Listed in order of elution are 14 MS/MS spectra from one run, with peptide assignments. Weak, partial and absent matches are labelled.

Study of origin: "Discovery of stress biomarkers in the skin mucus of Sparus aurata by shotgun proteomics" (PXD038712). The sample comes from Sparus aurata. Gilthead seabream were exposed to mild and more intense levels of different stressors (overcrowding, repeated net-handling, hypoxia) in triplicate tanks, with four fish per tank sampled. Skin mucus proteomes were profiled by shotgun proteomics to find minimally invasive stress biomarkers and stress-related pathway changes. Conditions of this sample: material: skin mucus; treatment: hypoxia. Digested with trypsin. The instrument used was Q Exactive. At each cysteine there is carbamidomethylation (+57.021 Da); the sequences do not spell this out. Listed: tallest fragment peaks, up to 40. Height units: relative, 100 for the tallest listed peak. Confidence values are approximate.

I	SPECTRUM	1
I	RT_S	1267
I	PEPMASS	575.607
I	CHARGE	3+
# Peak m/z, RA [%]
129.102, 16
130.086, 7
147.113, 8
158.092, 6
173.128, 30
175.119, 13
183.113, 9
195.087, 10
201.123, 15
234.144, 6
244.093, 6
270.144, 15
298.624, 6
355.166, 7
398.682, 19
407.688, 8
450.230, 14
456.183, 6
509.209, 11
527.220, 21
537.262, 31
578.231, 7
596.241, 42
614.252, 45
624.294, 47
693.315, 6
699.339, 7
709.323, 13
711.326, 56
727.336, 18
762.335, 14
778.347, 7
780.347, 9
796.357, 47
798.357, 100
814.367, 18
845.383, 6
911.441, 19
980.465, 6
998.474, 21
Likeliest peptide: AKHGSSSASLSSSSSTSR as its M+1 isotope (probable, 90%)
PTMs: none; Formula: C66H114N24O30; Cleavages seen: 8 of 17; Stretches of unproven order: A1-A8, S15-S17
Annotated peaks: 158.092 = y1-NH3 | 173.128 = int. SL-CO | 175.119 = y1 | 183.113 = b2-NH3 | 195.087 = int. HG | 201.123 = int. SL | 355.166 = b8-NH3²⁺ | 398.682 = b9-NH3²⁺ | 450.230 = y4 | 537.262 = y5 | 624.294 = y6 | 693.315 = y7-H2O | 709.323 = b8-NH3 | 711.326 = y7 | 780.347 = y8-H2O | 796.357 = b9-NH3 | 798.357 = y8 | 911.441 = y9 | 980.465 = y10-H2O | 998.474 = y10

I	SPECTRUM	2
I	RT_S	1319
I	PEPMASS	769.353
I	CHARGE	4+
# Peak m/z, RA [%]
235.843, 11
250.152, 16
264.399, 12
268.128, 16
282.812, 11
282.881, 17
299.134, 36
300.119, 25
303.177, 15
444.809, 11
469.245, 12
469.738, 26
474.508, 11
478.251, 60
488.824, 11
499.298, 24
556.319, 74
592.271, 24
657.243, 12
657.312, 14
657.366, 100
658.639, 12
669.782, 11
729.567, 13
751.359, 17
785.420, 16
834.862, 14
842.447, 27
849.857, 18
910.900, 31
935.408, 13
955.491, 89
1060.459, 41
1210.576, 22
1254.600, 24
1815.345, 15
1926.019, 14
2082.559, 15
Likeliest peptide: GP(+15.99)PGP(+15.99)PGPP(+15.99)GSQGHTGHAGEP(+15.99)GEP(+15.99)GQTGPVGAR (outside chance, 10%); GP(+15.99)PGPP(+15.99)GP(+15.99)PGSQGHTGHAGEP(+15.99)GEP(+15.99)GQTGPVGAR (outside chance, 10%); GPP(+15.99)GP(+15.99)PGP(+15.99)PGSQGHTGHAGEP(+15.99)GEP(+15.99)GQTGPVGAR (outside chance, 10%); GPPGP(+15.99)P(+15.99)GP(+15.99)PGSQGHTGHAGEP(+15.99)GEP(+15.99)GQTGPVGAR (outside chance, 5%)
Annotated peaks for the first candidate: 250.152 = y5²⁺ | 268.128 = b3 | 299.134 = int. P(+15.99)GQ | 300.119 = int. GEP(+15.99) | 303.177 = y3 | 469.245 = y10-H2O²⁺ | 469.738 = y10-NH3²⁺ | 478.251 = y10²⁺ | 499.298 = y5 | 556.319 = y6 | 592.271 = b7 | 657.366 = y7 | 785.420 = y8 | 842.447 = y9 | 910.900 = b20²⁺ | 955.491 = y10 | 1060.459 = b23²⁺ | 1254.600 = y13

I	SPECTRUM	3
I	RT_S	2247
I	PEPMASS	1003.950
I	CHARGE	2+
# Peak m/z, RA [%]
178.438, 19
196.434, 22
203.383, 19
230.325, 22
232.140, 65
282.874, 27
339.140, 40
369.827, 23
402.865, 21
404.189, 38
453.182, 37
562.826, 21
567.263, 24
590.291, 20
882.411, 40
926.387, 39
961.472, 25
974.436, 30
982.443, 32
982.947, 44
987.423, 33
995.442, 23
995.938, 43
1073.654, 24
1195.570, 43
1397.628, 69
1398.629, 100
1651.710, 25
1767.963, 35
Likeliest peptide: NSHN(+0.98)RSDSFSGINSVGDGR (uncertain, 55%); N(+0.98)SHNRSDSFSGINSVGDGR (outside chance, 30%); NSHNRSDSFSGINSVGDGR as its M+1 isotope (outside chance, 5%)
Annotated peaks for the first candidate: 232.140 = y2 | 339.140 = b3 | 404.189 = y4 | 590.291 = y6 | 961.472 = y10 | 995.442 = parent-NH3²⁺ | 995.938 = parent-NH3²⁺+i | 1195.570 = y12 | 1397.628 = y14 | 1398.629 = y14+i | 1651.710 = y16-NH3

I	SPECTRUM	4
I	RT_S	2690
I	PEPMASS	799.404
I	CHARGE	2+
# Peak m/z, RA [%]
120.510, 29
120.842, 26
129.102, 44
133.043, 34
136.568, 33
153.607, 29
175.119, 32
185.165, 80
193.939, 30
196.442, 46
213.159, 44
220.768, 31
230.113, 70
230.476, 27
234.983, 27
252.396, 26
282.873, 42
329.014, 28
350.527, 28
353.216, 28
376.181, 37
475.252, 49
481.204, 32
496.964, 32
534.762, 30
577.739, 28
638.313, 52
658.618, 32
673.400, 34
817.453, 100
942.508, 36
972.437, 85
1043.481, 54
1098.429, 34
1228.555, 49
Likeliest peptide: VLRN(+0.98)AAGNYYVNDK (favoured, 80%); VLRNAAGNYYVNDK as its M+1 isotope (outside chance, 10%)
Annotated peaks for the first candidate: 129.102 = y1-H2O | 185.165 = a2 | 213.159 = b2 | 376.181 = y3 | 475.252 = y4 | 638.313 = y5 | 972.437 = y8 | 1043.481 = y9

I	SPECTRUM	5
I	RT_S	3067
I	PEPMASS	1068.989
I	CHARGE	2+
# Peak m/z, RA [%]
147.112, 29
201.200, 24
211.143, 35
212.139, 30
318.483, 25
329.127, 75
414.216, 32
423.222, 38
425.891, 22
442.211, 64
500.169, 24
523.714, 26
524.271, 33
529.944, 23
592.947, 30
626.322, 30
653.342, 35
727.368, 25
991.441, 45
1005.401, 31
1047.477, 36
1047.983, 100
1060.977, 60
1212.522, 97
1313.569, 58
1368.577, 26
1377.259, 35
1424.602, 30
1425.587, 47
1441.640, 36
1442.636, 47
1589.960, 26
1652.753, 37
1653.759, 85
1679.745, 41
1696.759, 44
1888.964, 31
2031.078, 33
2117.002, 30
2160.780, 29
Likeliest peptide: LPACPRQ(+0.98)TPNCDTTTFEK (favoured, 65%); LPACPRQTPNCDTTTFEK as its M+1 isotope (outside chance, 10%)
Annotated peaks for the first candidate: 147.112 = y1 | 211.143 = b2 | 329.127 = int. PAC | 414.216 = a4 | 423.222 = y3 | 442.211 = b4 | 524.271 = y4 | 1212.522 = y10 | 1313.569 = y11 | 1424.602 = y12-H2O | 1425.587 = y12-NH3 | 1696.759 = b15-H2O

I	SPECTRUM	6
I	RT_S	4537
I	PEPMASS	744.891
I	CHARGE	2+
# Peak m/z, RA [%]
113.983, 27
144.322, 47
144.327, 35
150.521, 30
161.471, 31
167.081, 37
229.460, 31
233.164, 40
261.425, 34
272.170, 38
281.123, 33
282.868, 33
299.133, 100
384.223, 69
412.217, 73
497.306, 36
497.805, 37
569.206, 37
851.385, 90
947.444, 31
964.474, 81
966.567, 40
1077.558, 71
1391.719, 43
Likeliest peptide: PSNLLINTTCDLK (probable, 85%)
PTMs: only the fixed ones; Formula: C63H109N17O22S; Cleavages seen: 5 of 12; Stretches of unproven order: S2-N3, N7-K13
Annotated peaks: 167.081 = b2-H2O | 281.123 = b3-H2O | 299.133 = b3 | 384.223 = a4 | 412.217 = b4 | 851.385 = y7 | 947.444 = y8-NH3 | 964.474 = y8 | 1077.558 = y9 | 1391.719 = y12

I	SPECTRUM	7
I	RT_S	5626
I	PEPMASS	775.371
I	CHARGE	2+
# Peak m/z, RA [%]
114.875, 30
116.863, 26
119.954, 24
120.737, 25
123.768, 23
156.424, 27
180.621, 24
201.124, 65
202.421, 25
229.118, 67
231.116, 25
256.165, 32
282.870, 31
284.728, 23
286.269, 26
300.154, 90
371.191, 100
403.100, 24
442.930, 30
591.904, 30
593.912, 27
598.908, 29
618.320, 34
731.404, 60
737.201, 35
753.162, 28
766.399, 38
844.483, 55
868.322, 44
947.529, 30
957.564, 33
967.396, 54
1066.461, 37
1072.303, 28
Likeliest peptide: DIAALVVDNGSGMCK (probable, 90%)
PTMs: only the fixed ones; Formula: C63H108N18O23S2; Cleavages seen: 6 of 14; Stretches of unproven order: D1-I2, D8-K15
Annotated peaks: 201.124 = a2 | 229.118 = b2 | 256.165 = int. IAA | 300.154 = b3 | 371.191 = b4 | 868.322 = y8 | 967.396 = y9 | 1066.461 = y10

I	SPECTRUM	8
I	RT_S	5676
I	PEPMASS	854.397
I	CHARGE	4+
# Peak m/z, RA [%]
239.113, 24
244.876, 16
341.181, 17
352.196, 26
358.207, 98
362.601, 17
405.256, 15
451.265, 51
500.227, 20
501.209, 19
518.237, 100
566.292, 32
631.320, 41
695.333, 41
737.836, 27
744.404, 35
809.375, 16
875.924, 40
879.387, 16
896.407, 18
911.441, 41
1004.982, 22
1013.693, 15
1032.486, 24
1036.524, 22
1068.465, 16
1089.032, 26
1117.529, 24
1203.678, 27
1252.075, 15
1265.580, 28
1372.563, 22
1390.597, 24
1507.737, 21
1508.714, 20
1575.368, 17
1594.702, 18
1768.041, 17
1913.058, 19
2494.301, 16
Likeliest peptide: HTIVDENSN(+0.98)GNGPAWASGVNKDDYQLICPNK (uncertain, 60%); HTIVDENSNGN(+0.98)GPAWASGVNKDDYQLICPNK (outside chance, 25%)
Annotated peaks for the first candidate: 239.113 = b2 | 341.181 = y3-NH3 | 352.196 = b3 | 358.207 = y3 | 451.265 = b4 | 500.227 = y4-H2O | 501.209 = y4-NH3 | 518.237 = y4 | 566.292 = b5 | 631.320 = y5 | 695.333 = b6 | 744.404 = y6 | 809.375 = b7 | 875.924 = y15²⁺ | 879.387 = b8-NH3 | 896.407 = b8 | 911.441 = y16²⁺ | 1265.580 = y10

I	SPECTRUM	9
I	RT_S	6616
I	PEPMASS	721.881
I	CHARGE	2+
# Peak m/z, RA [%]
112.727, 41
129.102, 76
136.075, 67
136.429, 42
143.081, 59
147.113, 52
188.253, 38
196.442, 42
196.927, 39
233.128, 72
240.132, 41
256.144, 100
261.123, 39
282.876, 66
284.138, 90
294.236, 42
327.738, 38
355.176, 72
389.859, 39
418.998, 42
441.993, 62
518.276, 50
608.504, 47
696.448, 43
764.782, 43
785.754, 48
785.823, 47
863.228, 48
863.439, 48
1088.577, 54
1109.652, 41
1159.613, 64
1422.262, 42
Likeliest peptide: PWAQEISLLEEK (favoured, 75%)
Annotated peaks: 129.102 = y1-H2O | 147.113 = y1 | 256.144 = a2 | 284.138 = b2 | 355.176 = b3 | 518.276 = y4 | 1088.577 = y9 | 1159.613 = y10

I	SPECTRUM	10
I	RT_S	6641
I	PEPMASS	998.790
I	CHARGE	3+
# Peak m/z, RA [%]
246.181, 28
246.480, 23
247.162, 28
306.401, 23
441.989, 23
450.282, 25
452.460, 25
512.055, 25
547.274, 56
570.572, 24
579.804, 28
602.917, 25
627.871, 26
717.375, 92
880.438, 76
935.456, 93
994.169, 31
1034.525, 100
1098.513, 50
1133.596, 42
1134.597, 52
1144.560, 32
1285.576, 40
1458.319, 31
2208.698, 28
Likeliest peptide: DVLHQDINVVGCSASDGESMYGLDGEVK (probable, 90%)
PTMs: only the fixed ones; Formula: C124H196N34O48S2; Cleavages seen: 8 of 27; Stretches of unproven order: D1-N8, G11-E18, S19-M20, G22-L23, D24-E26, V27-K28
Annotated peaks: 246.181 = y2 | 547.274 = y5 | 717.375 = y7 | 880.438 = y8 | 935.456 = b8 | 1034.525 = b9 | 1098.513 = y10 | 1133.596 = b10 | 1134.597 = b10+i

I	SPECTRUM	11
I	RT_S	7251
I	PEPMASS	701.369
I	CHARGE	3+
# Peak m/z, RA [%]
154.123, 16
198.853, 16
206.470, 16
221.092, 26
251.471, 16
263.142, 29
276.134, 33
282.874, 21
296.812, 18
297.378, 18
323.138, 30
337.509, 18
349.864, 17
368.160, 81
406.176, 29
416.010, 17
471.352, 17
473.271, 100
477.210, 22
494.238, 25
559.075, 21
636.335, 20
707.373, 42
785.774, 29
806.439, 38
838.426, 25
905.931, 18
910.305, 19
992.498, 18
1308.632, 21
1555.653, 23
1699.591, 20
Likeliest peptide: APEIGGEALGRMLVAYPQTK as its M+1 isotope (probable, 90%)
PTMs: none; Formula: C93H153N25O28S; Cleavages seen: 5 of 19; Stretches of unproven order: A1-L9, G10-L13, P17-K20
Annotated peaks: 473.271 = y4 | 636.335 = y5 | 707.373 = y6 | 806.439 = y7 | 838.426 = b9

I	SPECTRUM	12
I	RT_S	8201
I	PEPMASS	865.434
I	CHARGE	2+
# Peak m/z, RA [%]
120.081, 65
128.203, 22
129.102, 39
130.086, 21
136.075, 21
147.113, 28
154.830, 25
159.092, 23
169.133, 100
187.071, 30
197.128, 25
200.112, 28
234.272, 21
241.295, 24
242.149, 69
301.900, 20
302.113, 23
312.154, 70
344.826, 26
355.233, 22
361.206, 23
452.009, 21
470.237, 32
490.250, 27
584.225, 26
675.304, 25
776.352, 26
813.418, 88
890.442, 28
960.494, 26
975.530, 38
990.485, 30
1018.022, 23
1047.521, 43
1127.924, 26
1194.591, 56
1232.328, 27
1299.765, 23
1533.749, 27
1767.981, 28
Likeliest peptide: PVDWEQTLASLEVDK (probable, 85%)
PTMs: none; Formula: C77H120N18O27; Cleavages seen: 6 of 14; Stretches of unproven order: P1-V2, W4-Q6, T7-L11, V13-D14
Annotated peaks: 129.102 = y1-H2O | 130.086 = y1-NH3 | 147.113 = y1 | 159.092 = Imm-W | 169.133 = a2 | 197.128 = b2 | 312.154 = b3 | 361.206 = y3 | 490.250 = y4 | 975.530 = y9 | 1533.749 = y13

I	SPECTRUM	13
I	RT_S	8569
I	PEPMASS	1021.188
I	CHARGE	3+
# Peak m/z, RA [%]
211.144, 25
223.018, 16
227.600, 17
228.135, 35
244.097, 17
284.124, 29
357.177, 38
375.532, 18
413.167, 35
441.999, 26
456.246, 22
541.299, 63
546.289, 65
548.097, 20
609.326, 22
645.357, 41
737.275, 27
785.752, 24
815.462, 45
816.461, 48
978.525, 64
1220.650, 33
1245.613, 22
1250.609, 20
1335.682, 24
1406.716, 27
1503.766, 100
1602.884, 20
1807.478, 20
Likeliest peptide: NIEVTTEPTEAPLYPADELYGIVGDNLK (probable, 90%)
PTMs: none; Formula: C137H213N31O48; Cleavages seen: 11 of 27; Stretches of unproven order: N1-I2, T5-Y14, E18-L19, G21-I22, G24-K28
Annotated peaks: 211.144 = int. PL | 228.135 = b2 | 284.124 = int. PAD | 357.177 = b3 | 413.167 = int. PADE | 456.246 = b4 | 546.289 = y5 | 609.326 = int. PTEAPL | 645.357 = y6 | 815.462 = y8 | 978.525 = y9 | 1220.650 = y11 | 1335.682 = y12 | 1406.716 = y13 | 1503.766 = y14

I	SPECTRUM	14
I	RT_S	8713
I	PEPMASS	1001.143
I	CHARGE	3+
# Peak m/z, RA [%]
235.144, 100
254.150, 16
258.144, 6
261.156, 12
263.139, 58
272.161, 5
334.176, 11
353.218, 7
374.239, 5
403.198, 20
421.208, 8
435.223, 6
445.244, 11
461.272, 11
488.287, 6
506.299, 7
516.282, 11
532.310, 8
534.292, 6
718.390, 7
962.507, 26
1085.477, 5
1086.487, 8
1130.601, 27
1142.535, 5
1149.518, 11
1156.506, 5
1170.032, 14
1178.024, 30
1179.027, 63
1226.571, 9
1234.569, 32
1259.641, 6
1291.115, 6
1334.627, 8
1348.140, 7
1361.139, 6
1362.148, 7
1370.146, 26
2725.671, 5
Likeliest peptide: YVASLLGGAVTEVEEGEEPAPFWASLGGK plus a calcium ion in place of two protons (+37.947 Da), site not determined (probable, 90%)
Annotated peaks: 235.144 = a2 | 254.150 = int. ASL-H2O | 258.144 = y6-NH3²⁺ | 261.156 = y3 | 263.139 = b2 | 272.161 = int. ASL | 334.176 = b3 | 374.239 = y4 | 403.198 = b4-H2O | 421.208 = b4 | 461.272 = y5 | 506.299 = a5 | 516.282 = b5-H2O | 532.310 = y6 | 534.292 = b5 | 718.390 = y7 | 962.507 = y9 | 1085.477 = y20²⁺ | 1130.601 = y11 | 1149.518 = y22²⁺ | 1178.024 = y23²⁺ | 1234.569 = y24²⁺ | 1259.641 = y12 | 1291.115 = y25²⁺ | 1334.627 = y26²⁺ | 1361.139 = y27-H2O²⁺ | 1370.146 = y27²⁺